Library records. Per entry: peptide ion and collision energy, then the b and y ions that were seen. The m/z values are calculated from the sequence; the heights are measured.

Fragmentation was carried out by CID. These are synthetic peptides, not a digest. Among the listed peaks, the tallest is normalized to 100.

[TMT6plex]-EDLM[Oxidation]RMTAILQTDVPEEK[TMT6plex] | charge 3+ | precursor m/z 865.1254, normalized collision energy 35
359.213	6	b1
366.210	6	y4(2+)
376.276	29	y1
473.258	26	y6(2+)
474.240	26	b2
505.318	11	y2
523.782	3	y7(2+)
561.778	6	b7(2+)
587.324	9	b3
597.296	6	b8(2+)
634.361	9	y3
644.353	6	y9(2+)
653.838	9	b9(2+)
700.895	6	y10(2+)
710.380	17	b10(2+)
731.414	100	y4
734.359	11	b4
736.414	9	y11(2+)
774.410	34	b11(2+)
786.938	11	y12(2+)
824.934	17	b12(2+)
830.482	66	y5
852.458	9	y13(2+)
882.447	91	b13(2+)
930.509	6	y14(2+)
931.981	77	b14(2+)
945.509	11	y6
980.508	3	b15(2+)
1004.026	3	y15(2+)
1021.501	3	b6
1045.029	6	b16(2+)
1046.557	17	y7
1060.568	14	y16(2+)
1109.550	14	b17(2+)
1118.082	6	y17(2+)
1174.615	6	y8
1287.699	6	y9
1306.670	6	b9
1400.783	3	y10
1419.754	3	b10
1572.868	11	y12

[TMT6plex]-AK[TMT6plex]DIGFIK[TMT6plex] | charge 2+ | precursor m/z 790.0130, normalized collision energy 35
301.207	4	b1
376.276	39	y1
472.302	1	b5(2+)
489.360	16	y2
545.837	8	b6(2+)
602.379	10	b7(2+)
636.428	8	y3
639.913	16	y7(2+)
658.465	13	b2
693.450	20	y4
773.492	100	b3
806.534	74	y5
886.576	10	b4
921.561	12	y6
943.598	9	b5
1090.666	24	b6
1203.750	29	b7
1278.819	5	y7

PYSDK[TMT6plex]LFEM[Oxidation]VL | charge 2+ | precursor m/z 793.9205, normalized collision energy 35
261.123	1	b2
348.155	2	b3
378.206	4	y3
410.724	2	b5(2+)
463.182	7	b4
467.266	2	b6(2+)
507.248	6	y4
540.800	3	b7(2+)
562.833	10	y7(2+)
605.321	11	b8(2+)
620.346	21	y8(2+)
654.317	4	y5
663.862	17	y9(2+)
678.839	51	b9(2+)
728.373	100	b10(2+)
745.394	2	y10(2+)
767.401	3	y6
820.440	10	b5
933.524	17	b6
1080.593	16	b7
1124.659	6	y7
1209.635	13	b8
1239.686	1	y8
1326.718	4	y9
1356.671	1	b9